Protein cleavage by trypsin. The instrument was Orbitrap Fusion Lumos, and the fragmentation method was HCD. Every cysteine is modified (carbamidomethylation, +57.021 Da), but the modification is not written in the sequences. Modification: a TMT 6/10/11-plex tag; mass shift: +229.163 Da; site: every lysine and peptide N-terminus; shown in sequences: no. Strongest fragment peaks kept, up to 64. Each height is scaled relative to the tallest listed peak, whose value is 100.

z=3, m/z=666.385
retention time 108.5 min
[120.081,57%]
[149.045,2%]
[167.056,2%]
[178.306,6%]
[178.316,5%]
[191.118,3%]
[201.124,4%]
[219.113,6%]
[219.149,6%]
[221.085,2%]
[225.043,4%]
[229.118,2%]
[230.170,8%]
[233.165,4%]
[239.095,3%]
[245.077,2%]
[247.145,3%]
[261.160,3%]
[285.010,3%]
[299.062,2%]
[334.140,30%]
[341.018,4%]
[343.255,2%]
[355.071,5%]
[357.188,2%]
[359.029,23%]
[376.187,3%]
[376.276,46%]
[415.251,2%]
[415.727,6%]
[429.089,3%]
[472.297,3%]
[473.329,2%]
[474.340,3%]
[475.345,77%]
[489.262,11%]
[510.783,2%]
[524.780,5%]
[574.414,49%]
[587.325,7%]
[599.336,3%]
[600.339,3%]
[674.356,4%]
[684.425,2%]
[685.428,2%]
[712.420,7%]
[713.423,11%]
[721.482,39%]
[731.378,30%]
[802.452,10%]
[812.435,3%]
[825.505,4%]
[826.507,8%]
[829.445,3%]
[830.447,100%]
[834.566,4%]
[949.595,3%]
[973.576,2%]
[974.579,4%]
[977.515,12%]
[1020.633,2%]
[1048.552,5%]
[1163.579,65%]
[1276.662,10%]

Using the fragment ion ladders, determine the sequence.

Precursor neutral mass is 1996.133 Da (m/z 666.385, charge state 3+).

y series, read from the C-terminus, beginning at water plus a proton (19.018):
y1 376.276: +357.258 = K(+229.16)
y2 475.345: +99.069 = V
y3 574.414: +99.069 = V
y4 721.482: +147.068 = F
y5 834.566: +113.084 = L/I
y6 949.595: +115.029 = D
y7 1020.633: +71.038 = A
Between the last y ion and the whole peptide (MH+): 976.51 = an unassigned stretch

b series, N-terminal residue first, counted from a proton (1.007):
b1 343.255: +342.248 = L/I with the terminal +229.16
b2 472.297: +129.042 = E
b3 587.325: +115.028 = D
b4 674.356: +87.031 = S
b5 731.378: +57.022 = G
b6 830.447: +99.069 = V
b7 977.515: +147.068 = F
b8 1048.552: +71.037 = A
b9 1163.579: +115.027 = D
b10 1276.662: +113.083 = L/I

Peptide: LEDSGVFADLFVVK | calculated mass: 1996.129 Da. These steps cannot tell L from I.

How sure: 99%
Ions assigned: [(830.447, "b6"), (475.345, "y2"), (1163.579, "b9"), (120.081, "F immonium"), (574.414, "y3"), (376.276, "y1"), (721.482, "y4"), (731.378, "b5"), (334.140, "FAD internal"), (977.515, "b7"), (802.452, "a6"), (1276.662, "b10"), (230.170, "cleaved tag"), (587.325, "b3"), (219.149, "VF-CO internal"), (219.113, "FA internal"), (1048.552, "b8"), (834.566, "y5"), (674.356, "b4"), (201.124, "DL-CO internal"), (233.165, "LF-CO internal"), (247.145, "VF internal"), (949.595, "y6"), (376.187, "DLF internal"), (812.435, "b6-H2O"), (261.160, "LF internal"), (191.118, "FA-CO internal"), (472.297, "b2"), (229.118, "DL internal"), (245.077, "ED internal"), (343.255, "b1"), (1020.633, "y7")]